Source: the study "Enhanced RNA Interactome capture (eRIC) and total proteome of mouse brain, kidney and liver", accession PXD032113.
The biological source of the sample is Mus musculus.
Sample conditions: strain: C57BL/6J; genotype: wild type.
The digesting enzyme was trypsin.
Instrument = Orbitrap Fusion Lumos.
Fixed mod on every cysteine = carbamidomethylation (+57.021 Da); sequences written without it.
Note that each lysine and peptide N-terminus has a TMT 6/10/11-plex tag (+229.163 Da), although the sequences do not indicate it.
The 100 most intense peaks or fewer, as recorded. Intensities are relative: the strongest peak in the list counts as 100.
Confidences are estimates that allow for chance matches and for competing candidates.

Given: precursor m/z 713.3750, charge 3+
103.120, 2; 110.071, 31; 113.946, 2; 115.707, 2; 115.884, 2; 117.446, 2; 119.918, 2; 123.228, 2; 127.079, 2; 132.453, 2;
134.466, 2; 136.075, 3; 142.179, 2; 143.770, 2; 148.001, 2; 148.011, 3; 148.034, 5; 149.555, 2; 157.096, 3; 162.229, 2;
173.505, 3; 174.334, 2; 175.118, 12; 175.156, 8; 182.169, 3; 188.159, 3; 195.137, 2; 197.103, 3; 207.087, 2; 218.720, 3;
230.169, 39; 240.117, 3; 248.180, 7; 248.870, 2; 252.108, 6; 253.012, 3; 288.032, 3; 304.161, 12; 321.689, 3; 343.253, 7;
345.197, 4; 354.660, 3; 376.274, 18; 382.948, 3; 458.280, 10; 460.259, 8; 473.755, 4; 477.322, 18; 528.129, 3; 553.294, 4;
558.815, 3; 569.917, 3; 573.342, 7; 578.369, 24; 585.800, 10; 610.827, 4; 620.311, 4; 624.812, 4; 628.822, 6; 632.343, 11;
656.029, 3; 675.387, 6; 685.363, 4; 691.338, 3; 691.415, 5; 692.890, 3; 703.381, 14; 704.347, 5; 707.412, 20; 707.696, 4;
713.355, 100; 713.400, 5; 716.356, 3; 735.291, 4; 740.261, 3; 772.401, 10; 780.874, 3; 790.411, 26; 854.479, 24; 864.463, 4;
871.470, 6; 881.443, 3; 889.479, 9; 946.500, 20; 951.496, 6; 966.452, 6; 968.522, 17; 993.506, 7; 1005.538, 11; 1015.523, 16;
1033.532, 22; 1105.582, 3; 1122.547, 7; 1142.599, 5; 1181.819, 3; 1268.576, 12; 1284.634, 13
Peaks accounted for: 376.274 y1 +K, 477.322 y2 +T, 578.369 y3 +T, 707.412 y4 +E, 854.479 y5 +F, 968.522 y6 +N, 1105.582 y7 +H, 553.294 y7²⁺, 343.253 b1 +L, 458.280 b2 +D, 632.343 b4 +SS, 703.381 b5 +A, 790.411 b6 +S, 889.479 b7 +V, 946.500 b8 +G, 1033.532 b9 +S, 585.800 b10²⁺ +H, 1284.634 b11 +N, 716.356 b12²⁺ +F, 780.874 b13²⁺ +E, 951.496 y6-NH3, 772.401 b6-H2O, 871.470 b7-H2O, 1015.523 b9-H2O, 675.387 a5, 1005.538 a9, 707.696 precursor-NH3³⁺, 157.096 int VG, 252.108 int HN, 110.071 imm(H), 230.169 tag ion
ID: LDSSASVGSHNFETTK
Confidence: almost certain
Molecular formula: C86[13C]8H150N22[15N]2O32
Calculated mass: 2137.1057 Da
Intensity explained: 54%
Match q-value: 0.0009
Observed mass: 2137.103 Da
Specificity: one end was not made by the enzyme
Order not fixed by the main ion series: none